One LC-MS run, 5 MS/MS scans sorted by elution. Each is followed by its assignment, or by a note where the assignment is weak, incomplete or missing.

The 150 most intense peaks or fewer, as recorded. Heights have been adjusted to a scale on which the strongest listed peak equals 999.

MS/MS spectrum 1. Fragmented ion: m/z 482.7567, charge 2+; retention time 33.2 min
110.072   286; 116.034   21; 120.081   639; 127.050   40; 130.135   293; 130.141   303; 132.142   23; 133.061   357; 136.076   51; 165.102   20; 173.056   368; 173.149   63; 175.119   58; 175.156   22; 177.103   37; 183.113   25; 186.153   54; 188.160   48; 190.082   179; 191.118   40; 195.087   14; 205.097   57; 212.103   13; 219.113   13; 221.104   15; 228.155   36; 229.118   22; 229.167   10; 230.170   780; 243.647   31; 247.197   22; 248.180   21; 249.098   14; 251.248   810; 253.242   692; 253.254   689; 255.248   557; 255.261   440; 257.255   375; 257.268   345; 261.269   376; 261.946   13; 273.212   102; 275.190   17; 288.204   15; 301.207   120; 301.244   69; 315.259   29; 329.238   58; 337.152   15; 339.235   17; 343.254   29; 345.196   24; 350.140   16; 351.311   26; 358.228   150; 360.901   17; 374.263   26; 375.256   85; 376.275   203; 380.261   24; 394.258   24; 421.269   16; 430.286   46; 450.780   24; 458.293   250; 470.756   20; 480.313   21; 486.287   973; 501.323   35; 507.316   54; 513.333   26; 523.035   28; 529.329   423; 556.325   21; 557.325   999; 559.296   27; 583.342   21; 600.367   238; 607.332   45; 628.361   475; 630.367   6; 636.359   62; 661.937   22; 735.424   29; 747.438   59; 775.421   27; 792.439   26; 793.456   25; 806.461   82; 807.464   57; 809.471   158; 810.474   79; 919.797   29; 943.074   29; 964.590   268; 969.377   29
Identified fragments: y1 at 133.06 | y2 at 190.08 | y3 at 337.15 | b1 at 301.21 | b2 at 358.23 | b3 at 486.29 | b4 at 557.33 | b5 at 628.36 | y1-NH3 at 116.03 | y2-NH3 at 173.06 | a1 at 273.21 | a3 at 458.29 | a4 at 529.33 | a5 at 600.37 | immonium F at 120.08 | intact tag at 230.17 | reporter at 130.14 | reporter at 130.14
Rank 1: (tmt)-AGQAAFGN
Estimated confidence: 99%
Calculated monoisotopic mass: 963.4977 Da
Mass error: +1.2 ppm
Matched intensity: 48%
Cleavages seen: 7 of 7
Precursor neutral mass: 963.499 Da

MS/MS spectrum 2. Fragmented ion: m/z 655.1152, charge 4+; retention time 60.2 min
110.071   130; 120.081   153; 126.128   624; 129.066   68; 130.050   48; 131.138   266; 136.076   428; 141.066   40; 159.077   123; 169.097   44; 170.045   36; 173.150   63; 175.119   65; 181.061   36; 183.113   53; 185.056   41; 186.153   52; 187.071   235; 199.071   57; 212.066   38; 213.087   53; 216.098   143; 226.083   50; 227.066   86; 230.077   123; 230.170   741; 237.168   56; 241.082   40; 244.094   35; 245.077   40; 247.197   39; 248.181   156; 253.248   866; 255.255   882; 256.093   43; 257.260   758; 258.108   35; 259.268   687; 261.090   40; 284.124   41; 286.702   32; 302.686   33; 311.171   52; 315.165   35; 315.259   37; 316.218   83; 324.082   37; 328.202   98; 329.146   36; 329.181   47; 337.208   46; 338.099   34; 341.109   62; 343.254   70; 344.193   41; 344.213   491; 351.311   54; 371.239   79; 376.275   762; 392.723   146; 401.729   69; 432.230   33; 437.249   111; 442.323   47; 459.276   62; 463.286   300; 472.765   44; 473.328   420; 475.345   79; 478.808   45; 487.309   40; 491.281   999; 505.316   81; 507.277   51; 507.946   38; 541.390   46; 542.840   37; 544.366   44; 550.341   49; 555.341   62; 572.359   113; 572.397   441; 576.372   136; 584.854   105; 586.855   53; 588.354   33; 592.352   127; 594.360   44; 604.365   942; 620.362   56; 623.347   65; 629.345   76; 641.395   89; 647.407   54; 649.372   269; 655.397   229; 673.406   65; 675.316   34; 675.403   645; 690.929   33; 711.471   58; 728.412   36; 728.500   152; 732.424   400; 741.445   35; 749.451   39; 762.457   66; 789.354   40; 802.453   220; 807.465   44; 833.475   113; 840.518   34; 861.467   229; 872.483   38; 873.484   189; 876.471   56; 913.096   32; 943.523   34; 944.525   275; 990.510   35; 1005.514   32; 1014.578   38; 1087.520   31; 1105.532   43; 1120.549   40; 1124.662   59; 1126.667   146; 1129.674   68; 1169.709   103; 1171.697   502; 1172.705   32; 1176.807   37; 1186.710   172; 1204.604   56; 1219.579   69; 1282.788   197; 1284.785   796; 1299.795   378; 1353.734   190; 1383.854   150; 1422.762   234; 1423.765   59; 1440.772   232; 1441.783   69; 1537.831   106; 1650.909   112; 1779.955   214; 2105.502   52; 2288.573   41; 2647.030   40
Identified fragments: none made
Rank 1: no peptide assigned
Precursor neutral mass: 2616.432 Da

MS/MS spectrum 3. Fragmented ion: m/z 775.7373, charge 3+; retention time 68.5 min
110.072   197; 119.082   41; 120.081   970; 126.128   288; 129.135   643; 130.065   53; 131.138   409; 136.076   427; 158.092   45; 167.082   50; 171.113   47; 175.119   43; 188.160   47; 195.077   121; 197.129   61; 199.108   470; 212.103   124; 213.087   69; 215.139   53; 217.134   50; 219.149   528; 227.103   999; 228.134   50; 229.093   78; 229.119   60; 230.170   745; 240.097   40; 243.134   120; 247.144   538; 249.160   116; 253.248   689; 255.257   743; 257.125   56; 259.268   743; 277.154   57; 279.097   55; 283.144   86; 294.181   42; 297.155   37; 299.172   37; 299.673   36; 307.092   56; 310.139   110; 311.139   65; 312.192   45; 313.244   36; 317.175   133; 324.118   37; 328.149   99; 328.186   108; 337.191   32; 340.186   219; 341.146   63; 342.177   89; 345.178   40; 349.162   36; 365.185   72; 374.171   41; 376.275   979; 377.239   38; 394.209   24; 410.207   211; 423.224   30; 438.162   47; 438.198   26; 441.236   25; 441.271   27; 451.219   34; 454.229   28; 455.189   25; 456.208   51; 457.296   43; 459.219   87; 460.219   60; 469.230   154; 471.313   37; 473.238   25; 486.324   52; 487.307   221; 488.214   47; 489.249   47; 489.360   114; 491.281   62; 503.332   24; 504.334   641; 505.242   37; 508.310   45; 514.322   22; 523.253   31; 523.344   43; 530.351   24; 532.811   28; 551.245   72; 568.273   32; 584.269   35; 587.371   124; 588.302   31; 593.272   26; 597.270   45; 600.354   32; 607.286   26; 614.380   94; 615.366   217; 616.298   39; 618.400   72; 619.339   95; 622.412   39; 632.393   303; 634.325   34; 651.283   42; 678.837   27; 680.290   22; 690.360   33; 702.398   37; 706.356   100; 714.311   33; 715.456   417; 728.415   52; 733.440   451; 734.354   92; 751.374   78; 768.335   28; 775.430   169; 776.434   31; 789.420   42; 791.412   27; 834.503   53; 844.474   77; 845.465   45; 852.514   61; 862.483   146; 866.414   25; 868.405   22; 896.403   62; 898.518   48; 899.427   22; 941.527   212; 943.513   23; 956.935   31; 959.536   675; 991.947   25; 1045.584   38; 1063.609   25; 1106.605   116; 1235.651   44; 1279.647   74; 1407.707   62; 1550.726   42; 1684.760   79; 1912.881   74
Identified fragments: y1 at 376.28 | y2 at 504.33 | y3 at 632.39 | y4 at 733.44 | y5 at 862.48 | y6 at 959.54 | y7 at 1106.61 | y8 at 1235.65 | b2 at 247.14 | b3 at 410.21 | b7 at 751.37 | y2-H2O at 486.32 | y2-NH3 at 487.31 | y3-H2O at 614.38 | y3-NH3 at 615.37 | y5-H2O at 844.47 | y6-H2O at 941.53 | b7-NH3 at 734.35 | a2 at 219.15 | internal LG at 171.11 | internal PE-CO at 199.11 | internal NP at 212.10 | internal EI-CO at 215.14 | internal PE at 227.10 | internal LGG at 228.13 | internal GGN at 229.09 | internal EI at 243.13 | internal YL-CO at 249.16 | internal QQ at 257.13 | internal YL at 277.15 | internal FY-CO at 283.14 | internal PET-H2O at 310.14 | internal FY at 311.14 | internal PET at 328.15 | internal PEI at 340.19 | internal NPE at 341.15 | internal LGGN at 342.18 | internal EFP at 374.17 | internal NPEI at 454.23 | internal PETQ at 456.21 | internal PEIE at 469.23 | internal PETQQ at 584.27 | internal PEIEF at 616.30 | immonium F at 120.08 | immonium Y at 136.08 | intact tag at 230.17 | reporter at 126.13 | reporter at 129.14 | reporter at 131.14
Rank 1: VFYLGGNPEIEFPETQQK(tmt)
Estimated confidence: 99%
Calculated monoisotopic mass: 2324.1892 Da
Mass error: +0.4 ppm
Matched intensity: 63%
Cleavages seen: 11 of 17
Precursor neutral mass: 2324.190 Da

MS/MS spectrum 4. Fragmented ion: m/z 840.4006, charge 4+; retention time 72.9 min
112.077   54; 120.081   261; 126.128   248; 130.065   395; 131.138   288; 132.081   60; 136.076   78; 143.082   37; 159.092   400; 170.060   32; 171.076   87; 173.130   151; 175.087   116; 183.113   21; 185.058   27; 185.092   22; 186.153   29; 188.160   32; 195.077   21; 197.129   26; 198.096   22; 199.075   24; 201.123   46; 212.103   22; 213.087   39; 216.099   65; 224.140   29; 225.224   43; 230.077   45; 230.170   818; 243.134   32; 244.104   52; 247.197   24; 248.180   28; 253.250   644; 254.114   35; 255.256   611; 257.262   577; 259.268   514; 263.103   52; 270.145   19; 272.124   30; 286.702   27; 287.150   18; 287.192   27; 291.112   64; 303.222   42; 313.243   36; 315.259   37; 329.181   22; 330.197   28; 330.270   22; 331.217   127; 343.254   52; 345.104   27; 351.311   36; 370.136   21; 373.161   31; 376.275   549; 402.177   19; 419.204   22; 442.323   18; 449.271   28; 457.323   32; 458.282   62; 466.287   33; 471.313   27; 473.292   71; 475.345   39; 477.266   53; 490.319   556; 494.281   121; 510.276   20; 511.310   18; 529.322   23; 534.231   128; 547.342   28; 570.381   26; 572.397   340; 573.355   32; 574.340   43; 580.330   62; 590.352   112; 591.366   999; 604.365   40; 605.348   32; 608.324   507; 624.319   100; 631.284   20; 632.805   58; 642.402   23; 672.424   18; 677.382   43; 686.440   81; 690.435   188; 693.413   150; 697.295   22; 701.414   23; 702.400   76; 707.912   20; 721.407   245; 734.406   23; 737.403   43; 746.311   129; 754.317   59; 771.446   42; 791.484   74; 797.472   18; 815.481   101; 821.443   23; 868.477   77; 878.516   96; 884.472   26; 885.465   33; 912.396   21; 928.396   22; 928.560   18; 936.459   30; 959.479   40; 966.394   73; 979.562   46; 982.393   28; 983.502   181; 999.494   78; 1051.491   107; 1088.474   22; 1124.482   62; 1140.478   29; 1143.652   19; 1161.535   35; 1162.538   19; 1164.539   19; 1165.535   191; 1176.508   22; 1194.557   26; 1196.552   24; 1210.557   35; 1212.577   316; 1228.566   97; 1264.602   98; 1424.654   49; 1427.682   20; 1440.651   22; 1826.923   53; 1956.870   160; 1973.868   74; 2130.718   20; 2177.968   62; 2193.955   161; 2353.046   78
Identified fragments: y1 at 376.28 | y2 at 490.32 | y3 at 591.37 | y4 at 690.44 | y5 at 791.48 | y6 at 878.52 | y7 at 979.56 | b1 at 331.22 | b2 at 494.28 | b3 at 608.32 | b4 at 721.41 | b5 at 868.48 | b6 at 983.50 | b8 at 1212.58 | b10 at 1424.65 | b16 at 2177.97 | y2-NH3 at 473.29 | y3-H2O at 573.36 | y3-NH3 at 574.34 | y4-H2O at 672.42 | b8-H2O at 1194.56 | a1 at 303.22 | a2 at 466.29 | a3 at 580.33 | a4 at 693.41 | internal TV-CO at 173.13 | internal TV-H2O at 183.11 | internal DP-CO at 185.09 | internal TV at 201.12 | internal DP at 213.09 | internal TN at 216.10 | internal DN at 230.08 | internal FD at 263.10 | internal DND at 345.10 | internal DFR at 419.20 | internal DFRD at 534.23 | internal PDFRD at 631.28 | internal PDFRDD at 746.31 | immonium F at 120.08 | immonium Y at 136.08 | immonium W at 159.09 | intact tag at 230.17 | reporter at 126.13 | reporter at 131.14
Rank 1: (tmt)-TYNIFDNDPDFRDDYGW(ox)TSTVTNK(tmt)
Estimated confidence: 25%
Lower-ranked matches: (tmt)-TYNIFDNDP(ox)DFRDDYGWTSTVTNK(tmt) (20%); something unlisted (55%)
Too few site-determining ions to place the modification firmly.
Precursor neutral mass: 3357.573 Da

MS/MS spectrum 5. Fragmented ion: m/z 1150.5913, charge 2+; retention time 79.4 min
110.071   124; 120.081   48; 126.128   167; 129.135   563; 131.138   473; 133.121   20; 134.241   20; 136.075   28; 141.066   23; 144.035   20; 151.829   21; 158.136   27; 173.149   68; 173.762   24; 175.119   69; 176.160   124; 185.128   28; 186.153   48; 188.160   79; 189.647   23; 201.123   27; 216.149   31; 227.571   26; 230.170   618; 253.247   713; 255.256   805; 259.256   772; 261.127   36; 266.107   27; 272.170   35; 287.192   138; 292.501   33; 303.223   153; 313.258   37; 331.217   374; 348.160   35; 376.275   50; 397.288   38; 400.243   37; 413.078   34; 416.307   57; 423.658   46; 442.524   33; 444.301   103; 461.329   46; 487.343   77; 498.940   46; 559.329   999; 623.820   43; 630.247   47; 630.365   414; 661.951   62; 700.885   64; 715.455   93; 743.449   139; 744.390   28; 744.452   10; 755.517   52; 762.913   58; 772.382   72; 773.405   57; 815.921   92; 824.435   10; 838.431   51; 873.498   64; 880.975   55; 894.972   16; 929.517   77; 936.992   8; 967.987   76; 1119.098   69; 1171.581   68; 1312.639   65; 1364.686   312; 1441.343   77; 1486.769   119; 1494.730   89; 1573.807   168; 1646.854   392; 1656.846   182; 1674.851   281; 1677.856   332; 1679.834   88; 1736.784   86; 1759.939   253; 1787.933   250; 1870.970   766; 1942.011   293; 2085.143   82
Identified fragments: b1 at 331.22 | b2 at 444.30 | b3 at 559.33 | b4 at 630.37 | b5 at 743.45 | b7 at 929.52 | b12 at 1486.77 | b13 at 1573.81 | b14 at 1674.85 | b15 at 1787.93 | b16^2+ at 967.99 | y13-CH4SO at 1364.69 | b14-H2O at 1656.85 | b16-CH4SO at 1870.97 | b17-CH4SO at 1942.01 | a1 at 303.22 | a2 at 416.31 | a5 at 715.46 | a14 at 1646.85 | a15 at 1759.94 | immonium H at 110.07 | immonium Y at 136.08 | intact tag at 230.17 | reporter at 126.13 | reporter at 129.14 | reporter at 131.14 | b5 13C at 744.45
Rank 1: (tmt)-TLDAIEGHVLGESTLM(ox)AIY plus a sodium ion in place of a proton (+21.982 Da), site not determined
Estimated confidence: 90%
Precursor neutral mass: 2299.168 Da

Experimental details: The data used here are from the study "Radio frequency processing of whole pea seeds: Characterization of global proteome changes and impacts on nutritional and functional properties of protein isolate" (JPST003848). The biological material was derived from Lathyrus oleraceus subsp. oleraceus. Sample conditions: material: seed protein isolate. For digestion, trypsin was used. These spectra were measured on Q Exactive.